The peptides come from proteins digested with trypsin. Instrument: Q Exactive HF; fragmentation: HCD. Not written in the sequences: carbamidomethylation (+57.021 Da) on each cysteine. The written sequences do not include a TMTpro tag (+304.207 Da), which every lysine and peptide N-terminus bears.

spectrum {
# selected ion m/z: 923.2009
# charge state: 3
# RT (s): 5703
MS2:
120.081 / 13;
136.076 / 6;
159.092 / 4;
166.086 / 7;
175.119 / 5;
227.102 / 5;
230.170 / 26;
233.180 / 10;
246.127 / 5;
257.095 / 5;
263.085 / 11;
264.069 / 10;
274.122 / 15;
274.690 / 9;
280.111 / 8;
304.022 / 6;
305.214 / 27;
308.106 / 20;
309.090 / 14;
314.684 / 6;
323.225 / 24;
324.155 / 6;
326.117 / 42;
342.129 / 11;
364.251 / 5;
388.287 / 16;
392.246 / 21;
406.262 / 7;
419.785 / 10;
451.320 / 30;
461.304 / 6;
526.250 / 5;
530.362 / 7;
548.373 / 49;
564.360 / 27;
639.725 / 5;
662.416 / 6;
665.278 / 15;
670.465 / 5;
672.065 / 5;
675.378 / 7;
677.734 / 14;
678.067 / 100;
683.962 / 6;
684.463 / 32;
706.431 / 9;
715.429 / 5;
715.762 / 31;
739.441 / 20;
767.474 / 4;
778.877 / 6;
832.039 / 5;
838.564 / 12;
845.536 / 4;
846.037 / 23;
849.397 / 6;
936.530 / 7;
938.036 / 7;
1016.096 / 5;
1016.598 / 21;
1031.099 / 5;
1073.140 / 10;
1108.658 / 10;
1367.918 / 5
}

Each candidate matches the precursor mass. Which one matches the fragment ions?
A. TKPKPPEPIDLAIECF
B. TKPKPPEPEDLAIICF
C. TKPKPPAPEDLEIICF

The answer is B. Matching b and y ions: 8 for A, 11 for B and 8 for C.

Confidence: almost certain
Peak identities:
mz,ion
166.086,y1
326.117,y2
406.262,b1
838.564,b2
419.785,b2²⁺
1367.918,b4
684.463,b4²⁺
846.037,b7²⁺
1016.598,b10²⁺
1073.140,b11²⁺
1108.658,b12²⁺
308.106,y2-H2O
324.155,internal PPE
342.129,internal PED
526.250,internal PEDLA
665.278,internal PPEPED
120.081,immonium F
305.214,intact tag